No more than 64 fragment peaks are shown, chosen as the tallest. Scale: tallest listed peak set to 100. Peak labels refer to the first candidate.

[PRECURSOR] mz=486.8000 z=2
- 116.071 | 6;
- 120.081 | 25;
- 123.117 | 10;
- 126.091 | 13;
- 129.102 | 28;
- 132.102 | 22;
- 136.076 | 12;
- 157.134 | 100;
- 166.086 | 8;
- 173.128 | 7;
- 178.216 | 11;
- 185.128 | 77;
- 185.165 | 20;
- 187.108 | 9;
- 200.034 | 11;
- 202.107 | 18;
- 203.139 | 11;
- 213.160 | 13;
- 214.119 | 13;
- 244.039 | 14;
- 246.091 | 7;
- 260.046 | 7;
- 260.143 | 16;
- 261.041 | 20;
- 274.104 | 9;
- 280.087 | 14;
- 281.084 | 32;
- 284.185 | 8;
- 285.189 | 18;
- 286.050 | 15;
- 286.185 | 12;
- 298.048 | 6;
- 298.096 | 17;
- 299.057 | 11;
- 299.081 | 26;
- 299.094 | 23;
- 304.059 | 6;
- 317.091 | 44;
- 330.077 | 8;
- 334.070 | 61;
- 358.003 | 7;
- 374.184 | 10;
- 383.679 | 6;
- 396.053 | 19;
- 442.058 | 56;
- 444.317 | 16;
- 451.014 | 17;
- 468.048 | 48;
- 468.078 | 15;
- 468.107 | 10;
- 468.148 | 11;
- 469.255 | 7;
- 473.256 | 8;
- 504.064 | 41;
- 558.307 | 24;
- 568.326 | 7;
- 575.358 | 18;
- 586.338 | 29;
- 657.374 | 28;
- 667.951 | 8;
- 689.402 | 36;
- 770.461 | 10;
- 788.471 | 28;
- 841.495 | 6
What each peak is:
a2+ 157.134
b2+ 185.128
y6+ 689.402
y7+ 788.471
b6+ 657.374
y1+ 132.102
y5+ 575.358
y4+ 444.317
y2+ 203.139
b7+ 770.461
int NMK 374.184
int VNMK 473.256
b8+ 841.495
Suggested sequence: ALVNMKLAL
Confidence: 99%
Other contenders: nothing close
Formula: C44H81N11O11S; Theoretical neutral mass: 971.5838 Da; Error: +1.7 ppm; Bond coverage: 7 of 8; Source protein: Cytochrome P450 3A7 (CYP3A7, P24462); Protein positions: 448-456; Order taken from the database: A1-L2

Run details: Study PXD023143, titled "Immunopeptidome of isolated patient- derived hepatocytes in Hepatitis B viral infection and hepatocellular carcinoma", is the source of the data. This sample is of Homo sapiens origin. Experimental condition: extract: HLA-I bound peptides (immunoprecipitation). Was there a digestion step? No, the peptides were measured without protease treatment. Spectra were acquired by HCD fragmentation; the instrument was Orbitrap Fusion Lumos.